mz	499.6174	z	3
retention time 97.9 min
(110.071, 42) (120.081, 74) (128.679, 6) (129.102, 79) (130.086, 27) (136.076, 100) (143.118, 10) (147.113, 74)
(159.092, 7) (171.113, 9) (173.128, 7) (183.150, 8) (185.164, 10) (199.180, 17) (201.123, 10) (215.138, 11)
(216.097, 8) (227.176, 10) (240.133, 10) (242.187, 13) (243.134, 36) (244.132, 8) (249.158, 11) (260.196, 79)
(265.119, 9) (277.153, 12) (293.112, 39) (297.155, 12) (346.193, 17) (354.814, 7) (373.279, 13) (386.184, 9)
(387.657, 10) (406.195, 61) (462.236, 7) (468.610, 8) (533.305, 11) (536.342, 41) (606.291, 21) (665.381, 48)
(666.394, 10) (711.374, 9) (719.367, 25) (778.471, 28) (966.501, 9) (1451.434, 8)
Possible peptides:
  ADKFSGLLEYLIK, near certain
PTMs: none
Molecular formula: C71H113N15O20
Bond coverage: 8 of 12
Source protein: Sterile alpha motif domain-containing protein 9 (SAMD9, Q5K651)
Species: Homo sapiens
Neutral mass: 1495.830 Da
Annotated peaks:
| m/z | ion |
|---|---|
| 147.113 | y1 |
| 260.196 | y2 |
| 373.279 | y3 |
| 536.342 | y4 |
| 665.381 | y5 |
| 778.471 | y6 |
| 462.236 | b4 |
| 606.291 | b6 |
| 719.367 | b7 |
| 129.102 | y1-H2O |
| 130.086 | y1-NH3 |
| 242.187 | y2-H2O |
| 297.155 | b3-H2O |
| 143.118 | GL-CO internal |
| 171.113 | GL internal |
| 199.180 | LL-CO internal |
| 215.138 | LE-CO internal |
| 227.176 | LL internal |
| 243.134 | LE internal |
| 249.158 | YL-CO internal |
| 265.119 | EY-CO internal |
| 277.153 | YL internal |
| 293.112 | EY internal |
| 406.195 | LEY internal |
| 120.081 | imm F |
| 136.076 | imm Y |

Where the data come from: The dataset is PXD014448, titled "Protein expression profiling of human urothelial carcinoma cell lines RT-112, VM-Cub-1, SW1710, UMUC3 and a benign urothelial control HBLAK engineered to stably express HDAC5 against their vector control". Species: Homo sapiens. The sample: strain: RT-112; material: cultured cells; genotype: HDAC5 overexpression (lentiviral); health: urothelial carcinoma; medium: DMEM GlutaMAX with 10% fetal calf serum. Cleaved with trypsin. Fragmentation: HCD; instrument: Q Exactive.